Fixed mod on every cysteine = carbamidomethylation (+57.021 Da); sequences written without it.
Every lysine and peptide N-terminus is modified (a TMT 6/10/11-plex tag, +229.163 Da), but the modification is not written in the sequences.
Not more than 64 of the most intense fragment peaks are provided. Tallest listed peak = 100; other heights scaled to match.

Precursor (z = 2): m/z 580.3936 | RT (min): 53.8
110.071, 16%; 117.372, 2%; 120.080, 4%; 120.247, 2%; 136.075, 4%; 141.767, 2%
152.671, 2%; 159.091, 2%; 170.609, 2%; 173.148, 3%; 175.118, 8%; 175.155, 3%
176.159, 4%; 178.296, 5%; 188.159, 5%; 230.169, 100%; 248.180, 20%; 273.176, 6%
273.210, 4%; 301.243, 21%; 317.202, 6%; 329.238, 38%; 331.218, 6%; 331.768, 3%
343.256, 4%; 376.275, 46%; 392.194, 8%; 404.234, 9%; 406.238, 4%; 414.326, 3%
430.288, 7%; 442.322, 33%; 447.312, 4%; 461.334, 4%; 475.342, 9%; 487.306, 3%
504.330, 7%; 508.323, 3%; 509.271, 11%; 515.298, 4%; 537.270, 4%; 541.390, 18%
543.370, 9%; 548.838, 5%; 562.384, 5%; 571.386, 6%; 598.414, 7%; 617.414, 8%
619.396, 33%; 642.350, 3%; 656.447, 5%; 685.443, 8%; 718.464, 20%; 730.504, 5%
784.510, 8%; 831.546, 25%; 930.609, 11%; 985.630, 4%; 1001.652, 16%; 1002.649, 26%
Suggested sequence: VLVGSVK
Probability: 0.90
Could also be: VIVGSVK (0.10)
Mass alone cannot separate the I and L versions.
Error: -1.3 ppm
Explained intensity: 57%
Bond coverage: 6 of 6
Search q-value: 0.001
Measured neutral mass: 1158.773 Da
Residues the ladder does not order: none
Peak labels (best match): 376.28 y1 +K, 475.34 y2 +V, 619.40 y4 +GS, 718.46 y5 +V, 831.55 y6 +L, 329.24 b1 +V, 442.32 b2 +L, 541.39 b3 +V, 598.41 b4 +G, 685.44 b5 +S, 784.51 b6 +V, 301.24 a1, 414.33 a2, 571.39 precursor-H2O++, 230.17 whole tag

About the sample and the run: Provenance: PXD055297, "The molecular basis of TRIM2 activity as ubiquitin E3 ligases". Species in the dataset: Homo sapiens and Mus musculus. Cleavage enzyme: trypsin. Peptides were fragmented with HCD.